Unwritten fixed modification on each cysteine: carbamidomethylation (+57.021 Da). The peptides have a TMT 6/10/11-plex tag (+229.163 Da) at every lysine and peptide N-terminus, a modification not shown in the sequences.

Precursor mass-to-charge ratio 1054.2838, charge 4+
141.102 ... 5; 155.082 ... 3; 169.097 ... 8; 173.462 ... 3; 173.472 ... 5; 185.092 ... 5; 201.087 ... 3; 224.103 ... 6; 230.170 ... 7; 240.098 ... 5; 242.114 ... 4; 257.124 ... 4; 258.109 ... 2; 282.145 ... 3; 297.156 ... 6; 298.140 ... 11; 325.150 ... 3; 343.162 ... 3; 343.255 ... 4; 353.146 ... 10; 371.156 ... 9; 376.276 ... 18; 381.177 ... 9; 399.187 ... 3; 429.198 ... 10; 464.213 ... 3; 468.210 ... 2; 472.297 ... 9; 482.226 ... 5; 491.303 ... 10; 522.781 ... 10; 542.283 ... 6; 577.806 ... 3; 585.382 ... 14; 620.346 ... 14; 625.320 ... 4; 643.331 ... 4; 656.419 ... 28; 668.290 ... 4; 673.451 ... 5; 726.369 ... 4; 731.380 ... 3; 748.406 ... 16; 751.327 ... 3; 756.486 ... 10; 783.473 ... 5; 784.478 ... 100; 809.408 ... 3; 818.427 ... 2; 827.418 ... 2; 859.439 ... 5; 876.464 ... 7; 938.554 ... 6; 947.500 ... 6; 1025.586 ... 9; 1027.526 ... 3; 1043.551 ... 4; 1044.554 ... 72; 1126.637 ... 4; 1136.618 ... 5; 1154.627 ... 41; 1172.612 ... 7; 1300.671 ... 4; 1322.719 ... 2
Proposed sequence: LELAQPGSEPAQ(+0.98)TTPTTEITTTQSAEQQPAQQEDK picked at isotope +1 - 50%; alternatively LELAQPGSEPAQTTPTTEITTTQ(+0.98)SAEQQPAQQEDK picked at isotope +1 - 40%
Protein: Uncharacterized protein (CTHT_0021640, G0S3L0)
Taxon: Chaetomium thermophilum
Ion assignments (top candidate):
141.102 ... 5 (int. PA-CO); 155.082 ... 3 (int. PG); 169.097 ... 8 (int. PA); 173.462 ... 3 (unassigned); 173.472 ... 5 (unassigned); 185.092 ... 5 (unassigned); 201.087 ... 3 (int. AQ(+0.98)); 224.103 ... 6 (int. PGS-H2O); 230.170 ... 7 (tag ion); 240.098 ... 5 (int. EQ-H2O); 242.114 ... 4 (int. PGS); 257.124 ... 4 (int. QQ); 258.109 ... 2 (int. EQ); 282.145 ... 3 (unassigned); 297.156 ... 6 (int. AQP); 298.140 ... 11 (int. EPA); 325.150 ... 3 (unassigned); 343.162 ... 3 (unassigned); 343.255 ... 4 (b1+); 353.146 ... 10 (unassigned); 371.156 ... 9 (int. PGSE); 376.276 ... 18 (y1+); 381.177 ... 9 (unassigned); 399.187 ... 3 (int. PAQ(+0.98)T); 429.198 ... 10 (int. Q(+0.98)TTP); 464.213 ... 3 (unassigned); 468.210 ... 2 (int. PGSEP); 472.297 ... 9 (b2+); 482.226 ... 5 (unassigned); 491.303 ... 10 (y2+); 522.781 ... 10 (y7++); 542.283 ... 6 (int. PTTEI); 577.806 ... 3 (y8-H2O++); 585.382 ... 14 (b3+); 620.346 ... 14 (y3+); 625.320 ... 4 (unassigned); 643.331 ... 4 (int. PTTEIT); 656.419 ... 28 (b4+); 668.290 ... 4 (unassigned); 673.451 ... 5 (unassigned); 726.369 ... 4 (unassigned); 731.380 ... 3 (y4-NH3+); 748.406 ... 16 (y4+); 751.327 ... 3 (unassigned); 756.486 ... 10 (a5+); 783.473 ... 5 (unassigned); 784.478 ... 100 (b5+); 809.408 ... 3 (unassigned); 818.427 ... 2 (unassigned); 827.418 ... 2 (unassigned); 859.439 ... 5 (y5-NH3+); 876.464 ... 7 (y5+); 938.554 ... 6 (b7+); 947.500 ... 6 (y6+); 1025.586 ... 9 (b8+); 1027.526 ... 3 (y7-NH3+); 1043.551 ... 4 (unassigned); 1044.554 ... 72 (y7+); 1126.637 ... 4 (a9+); 1136.618 ... 5 (b9-H2O+); 1154.627 ... 41 (b9+); 1172.612 ... 7 (y8+); 1300.671 ... 4 (y9+); 1322.719 ... 2 (b11+)

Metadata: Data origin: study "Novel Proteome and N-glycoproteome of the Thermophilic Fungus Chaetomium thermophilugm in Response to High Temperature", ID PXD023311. The sample analysed here came from Thermochaetoides thermophila. The sample: strain: CGMCC 3.17990; material: mycelium; medium: CCM medium; time: 3 days growth; temperature: 30, 50 and 55 °C mixed in one TMT set; fraction: 1. Protease used: trypsin. Spectra were recorded on Q Exactive Plus using HCD fragmentation.